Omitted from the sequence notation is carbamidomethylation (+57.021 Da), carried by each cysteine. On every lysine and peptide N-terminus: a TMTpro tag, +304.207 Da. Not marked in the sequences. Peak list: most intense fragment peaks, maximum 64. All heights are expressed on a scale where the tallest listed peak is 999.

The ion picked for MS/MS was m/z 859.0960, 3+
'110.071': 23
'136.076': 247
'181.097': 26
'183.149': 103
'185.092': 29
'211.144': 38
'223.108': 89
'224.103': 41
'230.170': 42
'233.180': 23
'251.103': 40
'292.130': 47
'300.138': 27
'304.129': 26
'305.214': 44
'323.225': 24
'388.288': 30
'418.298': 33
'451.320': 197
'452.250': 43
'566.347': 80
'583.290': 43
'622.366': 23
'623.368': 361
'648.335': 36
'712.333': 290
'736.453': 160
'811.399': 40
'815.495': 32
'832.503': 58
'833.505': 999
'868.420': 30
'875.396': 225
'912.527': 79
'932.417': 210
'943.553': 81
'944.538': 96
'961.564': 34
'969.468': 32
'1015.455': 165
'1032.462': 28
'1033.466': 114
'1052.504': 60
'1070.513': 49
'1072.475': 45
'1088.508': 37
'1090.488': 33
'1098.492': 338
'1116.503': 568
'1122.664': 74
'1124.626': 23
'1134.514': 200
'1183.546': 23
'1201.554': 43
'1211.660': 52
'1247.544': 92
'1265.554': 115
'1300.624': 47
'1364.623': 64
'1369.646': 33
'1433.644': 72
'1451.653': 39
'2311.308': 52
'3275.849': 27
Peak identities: 451.320 y(1) +K, 566.347 y(2) +D, 623.368 y(3) +G, 736.453 y(4) +L, 833.505 y(5) +P, 961.564 y(6) +Q, 1124.626 y(7) +Y, 1211.660 y(8) +S, 452.250 b(1) +M[Oxidation], 583.290 b(2) +M, 712.333 b(3) +E, 875.396 b(4) +Y, 932.417 b(5) +G, 1033.466 b(6) +T, 1134.514 b(7) +T, 1265.554 b(8) +M, 1364.623 b(9) +V, 1451.653 b(10) +S, 815.495 y(5)-H2O, 943.553 y(6)-H2O, 944.538 y(6)-NH3, 648.335 b(3)-CH4SO, 811.399 b(4)-CH4SO, 868.420 b(5)-CH4SO, 969.468 b(6)-CH4SO, 1015.455 b(6)-H2O, 1070.513 b(7)-CH4SO, 1116.503 b(7)-H2O, 1201.554 b(8)-CH4SO, 1247.544 b(8)-H2O, 1300.624 b(9)-CH4SO, 1433.644 b(10)-H2O, 183.149 int PL-CO, 211.144 int PL, 223.108 int SY-CO, 251.103 int SY, 292.130 int YQ, 136.076 immonium Y, 305.214 whole tag
Putative peptide: M[Oxidation]MEYGTTMVSYQPLGDK (0.65); else MM[Oxidation]EYGTTMVSYQPLGDK (0.35)
Too few site-determining ions to place the modification firmly.
Taxon: Rattus norvegicus

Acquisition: Source species: Rattus norvegicus. The sample: material: hippocampus; time: aged (70 weeks old at start); tmt mix: ethanol gavage and water gavage rats; fraction: 3. Proteolytic enzyme: trypsin. The measurements were made on Q Exactive HF.